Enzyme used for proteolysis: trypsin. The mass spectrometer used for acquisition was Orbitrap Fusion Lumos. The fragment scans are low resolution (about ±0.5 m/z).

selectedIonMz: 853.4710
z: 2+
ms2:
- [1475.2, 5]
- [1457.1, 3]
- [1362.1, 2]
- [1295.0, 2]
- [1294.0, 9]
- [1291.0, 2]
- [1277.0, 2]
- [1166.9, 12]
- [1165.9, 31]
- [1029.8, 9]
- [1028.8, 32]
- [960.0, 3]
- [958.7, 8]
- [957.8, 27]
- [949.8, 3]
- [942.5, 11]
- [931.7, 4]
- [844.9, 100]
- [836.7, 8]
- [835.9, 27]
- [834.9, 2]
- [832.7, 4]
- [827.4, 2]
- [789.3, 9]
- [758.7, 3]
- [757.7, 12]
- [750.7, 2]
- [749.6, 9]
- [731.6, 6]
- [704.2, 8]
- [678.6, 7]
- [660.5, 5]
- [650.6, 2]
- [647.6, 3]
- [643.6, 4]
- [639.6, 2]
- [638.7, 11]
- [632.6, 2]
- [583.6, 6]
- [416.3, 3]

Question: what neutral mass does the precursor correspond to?
With 1.00728 as the proton mass, (m/z − 1.00728) × 2 = 1704.927 Da.

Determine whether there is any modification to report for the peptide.
No, none to report.

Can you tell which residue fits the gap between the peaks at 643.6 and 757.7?
A gap of 114.1 fits asparagine (N), residue mass 114.0.

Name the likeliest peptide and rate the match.
EGIIQHATVNNLAIGR 0.99

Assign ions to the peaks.
844.9 = prec-H2O++, 1028.8 = y(10), 1165.9 = y(11), 957.8 = y(9), 1166.9 = y(11) isotope, 757.7 = y(7), 638.7 = y(12)-H2O++, 1029.8 = y(10) isotope, 749.6 = b(7), 1294.0 = y(12), 789.3 = y(15)++, 958.7 = y(9) isotope, 704.2 = y(13)++, 678.6 = b(6), 731.6 = b(7)-H2O, 583.6 = y(11)++, 660.5 = b(6)-H2O, 832.7 = b(8)-H2O, 931.7 = b(9)-H2O, 643.6 = y(6), 949.8 = b(9), 647.6 = y(12)++, 758.7 = y(7) isotope, 1457.1 = b(14)-H2O, 416.3 = y(4), 1291.0 = b(12), 1277.0 = y(12)-NH3, 1295.0 = y(12) isotope, 1362.1 = b(13), 750.7 = b(7) isotope, 650.6 = a(6)

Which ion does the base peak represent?
m/z 844.9 is due to prec-H2O++, that is, the whole peptide after loss of water.

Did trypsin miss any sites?
There are none.

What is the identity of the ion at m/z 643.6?
For m/z 643.6, the assignment is y(6): the last 6 residues (NLAIGR), charge 1+.